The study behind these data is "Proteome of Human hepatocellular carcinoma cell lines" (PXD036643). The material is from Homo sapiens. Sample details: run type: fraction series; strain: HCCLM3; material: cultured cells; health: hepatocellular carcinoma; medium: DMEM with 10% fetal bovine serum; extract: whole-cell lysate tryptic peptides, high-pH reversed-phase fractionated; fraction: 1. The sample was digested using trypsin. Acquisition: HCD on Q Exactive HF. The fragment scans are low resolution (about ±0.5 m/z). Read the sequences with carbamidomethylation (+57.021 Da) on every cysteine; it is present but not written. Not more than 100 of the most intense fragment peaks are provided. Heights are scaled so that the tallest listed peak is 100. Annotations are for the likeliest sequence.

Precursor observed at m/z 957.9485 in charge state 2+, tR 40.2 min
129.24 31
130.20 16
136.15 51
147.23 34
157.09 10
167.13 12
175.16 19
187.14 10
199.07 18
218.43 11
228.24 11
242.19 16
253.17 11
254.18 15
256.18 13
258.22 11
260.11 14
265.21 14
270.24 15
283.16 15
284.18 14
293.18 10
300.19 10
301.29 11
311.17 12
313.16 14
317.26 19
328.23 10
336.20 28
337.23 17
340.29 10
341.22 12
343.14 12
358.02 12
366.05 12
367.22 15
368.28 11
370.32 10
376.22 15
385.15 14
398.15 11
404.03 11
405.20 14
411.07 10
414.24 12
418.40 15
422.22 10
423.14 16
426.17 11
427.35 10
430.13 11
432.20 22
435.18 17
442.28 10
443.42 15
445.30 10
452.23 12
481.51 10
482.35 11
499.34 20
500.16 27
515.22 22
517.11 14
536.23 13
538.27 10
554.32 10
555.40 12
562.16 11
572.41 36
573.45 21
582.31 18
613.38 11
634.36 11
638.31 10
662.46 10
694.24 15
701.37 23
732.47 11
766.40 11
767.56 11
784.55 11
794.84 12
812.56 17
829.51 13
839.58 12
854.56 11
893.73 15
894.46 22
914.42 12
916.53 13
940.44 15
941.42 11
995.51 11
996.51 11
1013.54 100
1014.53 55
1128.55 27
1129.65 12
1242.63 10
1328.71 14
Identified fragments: 147.23 -> y1, 260.11 -> y2, 317.26 -> y3, 418.40 -> y4, 515.22 -> y5, 572.41 -> y6, 701.37 -> y7, 829.51 -> y8, 916.53 -> y9, 1013.54 -> y10, 1128.55 -> y11, 1328.71 -> y13, 500.16 -> b5, 129.24 -> y1-H2O, 242.19 -> y2-H2O, 300.19 -> y3-NH3, 554.32 -> y6-H2O, 995.51 -> y10-H2O, 199.07 -> b2-H2O, 385.15 -> b4-H2O, 1014.53 -> y10 iso1, 1129.65 -> y11 iso1
Leading candidate: ESEGPSSLDPSQEGPTGLK (99%)
PTMs: none; Molecular formula: C79H127N21O34; Mass error: -1.6 ppm; Intensity explained: 34%; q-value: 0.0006; Species: Homo sapiens; Stretches of unproven order: E1-P5, S7-L8